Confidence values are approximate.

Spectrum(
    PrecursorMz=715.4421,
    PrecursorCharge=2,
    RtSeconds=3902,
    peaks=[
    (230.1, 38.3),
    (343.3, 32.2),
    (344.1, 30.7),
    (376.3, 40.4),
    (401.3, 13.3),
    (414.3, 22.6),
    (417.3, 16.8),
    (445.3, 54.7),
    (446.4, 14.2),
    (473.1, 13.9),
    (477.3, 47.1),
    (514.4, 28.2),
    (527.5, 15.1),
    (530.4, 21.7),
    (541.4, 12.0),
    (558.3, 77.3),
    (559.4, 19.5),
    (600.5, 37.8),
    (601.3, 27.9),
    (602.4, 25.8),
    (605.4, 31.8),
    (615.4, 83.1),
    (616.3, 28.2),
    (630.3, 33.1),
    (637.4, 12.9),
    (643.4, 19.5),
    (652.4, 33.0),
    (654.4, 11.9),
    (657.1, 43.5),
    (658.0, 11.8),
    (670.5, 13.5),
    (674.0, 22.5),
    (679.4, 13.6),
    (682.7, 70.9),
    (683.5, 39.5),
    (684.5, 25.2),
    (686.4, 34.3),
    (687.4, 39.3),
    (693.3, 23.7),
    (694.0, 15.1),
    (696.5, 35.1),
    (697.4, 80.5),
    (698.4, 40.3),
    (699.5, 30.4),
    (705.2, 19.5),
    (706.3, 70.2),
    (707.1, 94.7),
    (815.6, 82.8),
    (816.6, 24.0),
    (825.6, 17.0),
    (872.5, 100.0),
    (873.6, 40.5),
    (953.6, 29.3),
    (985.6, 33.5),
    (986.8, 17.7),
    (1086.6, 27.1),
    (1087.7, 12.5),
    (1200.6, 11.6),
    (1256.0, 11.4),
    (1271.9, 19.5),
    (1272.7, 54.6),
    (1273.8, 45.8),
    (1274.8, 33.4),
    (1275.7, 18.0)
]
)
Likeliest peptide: [TMT6plex]-NTLGPLQTK[TMT6plex] - firm, 99%
Mods: a TMT 6/10/11-plex tag on the N-terminus and a TMT 6/10/11-plex tag on K9
Formula: C58[13C]8H114N14[15N]2O18
Precursor mass error: -0.7 ppm
Intensity explained: 42%
Backbone bonds with an ion: 7 of 8
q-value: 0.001
Source protein: DUF8166 domain-containing protein (Synpcc7942_0602, Q31QN5)
Taxon: Synechococcus elongatus
Order not fixed by the main ion series: P5-L6
Assignments: 376.3 = y1 | 477.3 = y2 | 605.4 = y3 | 815.6 = y5 | 872.5 = y6 | 985.6 = y7 | 1086.6 = y8 | 445.3 = b2 | 558.3 = b3 | 615.4 = b4 | 825.6 = b6 | 953.6 = b7 | 541.4 = b3-NH3 | 417.3 = a2 | 530.4 = a3 | 706.3 = p-H2O²⁺ | 446.4 = b2 M+1 | 559.4 = b3 M+1 | 616.3 = b4 M+1 | 816.6 = y5 M+1 | 873.6 = y6 M+1 | 986.8 = y7 M+1 | 1087.7 = y8 M+1

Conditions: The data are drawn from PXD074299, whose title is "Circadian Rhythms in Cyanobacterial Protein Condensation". The material is from Synechococcus elongatus PCC 7942 = FACHB-805. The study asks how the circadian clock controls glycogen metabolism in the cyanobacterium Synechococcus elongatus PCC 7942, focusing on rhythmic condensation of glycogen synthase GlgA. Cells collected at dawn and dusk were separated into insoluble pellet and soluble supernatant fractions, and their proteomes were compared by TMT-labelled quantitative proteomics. Pellet and supernatant proteins chloroform-methanol extracted, trypsin digested, TMT labelled and fractionated; nano C18 Reprosil column, 180 min ACN gradient, Orbitrap Fusion Lumos DDA top20 HCD. Conditions of this sample: strain: PCC 7942; time: dusk; extract: soluble supernatant fraction. Cleavage enzyme: trypsin. For these measurements the instrument was Orbitrap Fusion Lumos and fragmentation was done by CID. Fragments were measured at unit resolution, so match them within 0.5 m/z.